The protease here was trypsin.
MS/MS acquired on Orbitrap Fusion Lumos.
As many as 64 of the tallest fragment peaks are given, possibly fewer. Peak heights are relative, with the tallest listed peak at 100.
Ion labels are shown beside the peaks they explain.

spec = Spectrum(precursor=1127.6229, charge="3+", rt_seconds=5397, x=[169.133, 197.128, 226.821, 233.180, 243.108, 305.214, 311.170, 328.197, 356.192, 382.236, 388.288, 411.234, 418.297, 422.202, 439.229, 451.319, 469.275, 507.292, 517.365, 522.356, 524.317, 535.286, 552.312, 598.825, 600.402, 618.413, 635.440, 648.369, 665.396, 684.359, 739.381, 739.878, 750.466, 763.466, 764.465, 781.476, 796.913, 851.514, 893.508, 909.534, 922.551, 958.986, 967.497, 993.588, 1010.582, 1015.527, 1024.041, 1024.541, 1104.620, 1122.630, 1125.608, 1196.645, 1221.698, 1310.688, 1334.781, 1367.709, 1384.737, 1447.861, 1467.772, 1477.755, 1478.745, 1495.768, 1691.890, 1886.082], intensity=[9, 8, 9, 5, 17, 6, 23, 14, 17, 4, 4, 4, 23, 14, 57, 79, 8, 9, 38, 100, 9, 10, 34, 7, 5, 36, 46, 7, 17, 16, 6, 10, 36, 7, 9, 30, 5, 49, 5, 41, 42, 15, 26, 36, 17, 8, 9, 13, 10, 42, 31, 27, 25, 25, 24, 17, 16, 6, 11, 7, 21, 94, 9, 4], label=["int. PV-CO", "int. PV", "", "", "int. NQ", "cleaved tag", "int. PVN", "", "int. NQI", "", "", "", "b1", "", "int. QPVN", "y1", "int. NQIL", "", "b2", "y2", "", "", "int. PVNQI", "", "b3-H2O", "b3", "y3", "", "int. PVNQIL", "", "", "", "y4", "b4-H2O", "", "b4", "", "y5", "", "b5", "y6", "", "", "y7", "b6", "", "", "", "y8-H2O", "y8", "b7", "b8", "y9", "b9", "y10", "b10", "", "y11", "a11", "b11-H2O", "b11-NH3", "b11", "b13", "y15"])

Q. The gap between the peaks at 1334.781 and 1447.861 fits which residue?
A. The match is leucine or isoleucine (L/I): gap 113.080, residue mass 113.084.

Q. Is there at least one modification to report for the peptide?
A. Yep: a TMTpro tag on the N-terminus and a TMTpro tag on K26.

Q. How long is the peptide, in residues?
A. 26 residues in total.

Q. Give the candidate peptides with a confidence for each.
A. (tmtpro)-LVTYQTDANGQPVNQILVEAATDIAK(tmtpro)
P(correct): 99%
Competing matches: none close

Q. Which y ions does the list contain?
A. y1, y2, y3, y4, y5, y6, y7, y8, y9, y10, y11 and y15.

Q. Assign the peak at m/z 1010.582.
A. The peak at m/z 1010.582 is assigned to b6, which represents the first 6 residues (LVTYQT), charge 1+.

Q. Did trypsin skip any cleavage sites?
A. Zero missed sites.

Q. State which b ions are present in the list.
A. b1, b2, b3, b4, b5, b6, b7, b8, b9, b10, b11 and b13.